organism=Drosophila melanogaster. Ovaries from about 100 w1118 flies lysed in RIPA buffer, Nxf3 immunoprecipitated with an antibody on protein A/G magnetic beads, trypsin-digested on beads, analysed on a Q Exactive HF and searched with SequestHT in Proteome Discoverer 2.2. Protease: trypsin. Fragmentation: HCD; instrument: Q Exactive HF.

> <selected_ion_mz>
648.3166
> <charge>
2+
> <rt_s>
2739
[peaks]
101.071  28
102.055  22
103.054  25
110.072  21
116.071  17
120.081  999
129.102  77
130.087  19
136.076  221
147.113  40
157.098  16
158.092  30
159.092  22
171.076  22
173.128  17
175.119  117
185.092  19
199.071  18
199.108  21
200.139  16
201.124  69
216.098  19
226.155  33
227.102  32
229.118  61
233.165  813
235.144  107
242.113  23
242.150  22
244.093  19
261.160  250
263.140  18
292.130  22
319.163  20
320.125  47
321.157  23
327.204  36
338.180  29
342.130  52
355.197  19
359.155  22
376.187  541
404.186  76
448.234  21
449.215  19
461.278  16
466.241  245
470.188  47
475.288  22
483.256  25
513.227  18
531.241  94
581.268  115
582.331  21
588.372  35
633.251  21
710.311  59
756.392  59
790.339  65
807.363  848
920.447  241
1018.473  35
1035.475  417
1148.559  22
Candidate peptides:
1) FIDLPEDQYR, near certain
Mods: none; Formula: C59H86N14O19; Calculated monoisotopic mass: 1294.6194 Da; Precursor mass error: -0.6 ppm; Bonds covered: 9 of 9; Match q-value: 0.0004; Observed mass: 1294.619 Da
Peak labels: 120.081 = Imm-F | 807.363 = y6 | 233.165 = a2 | 376.187 = b3 | 1035.475 = y8 | 261.160 = b2 | 466.241 = y3 | 920.447 = y7 | 136.076 = Imm-Y | 175.119 = y1 | 581.268 = y4 | 404.186 = y6²⁺ | 201.124 = int(ID-CO) | 790.339 = y6-NH3 | 229.118 = int(ID) | 710.311 = y5 | 342.130 = int(PED) | 470.188 = int(PEDQ) | 227.102 = int(PE) | 158.092 = y1-NH3 | 338.180 = y2 | 101.071 = Imm-Q | 321.157 = y2-NH3 | 102.055 = Imm-E | 1148.559 = y9 | 292.130 = int(QY) | 633.251 = int(PEDQY) | 448.234 = y3-H2O | 199.108 = int(PE-CO) | 244.093 = int(DQ) | 449.215 = y3-NH3 | 216.098 = int(DQ-CO)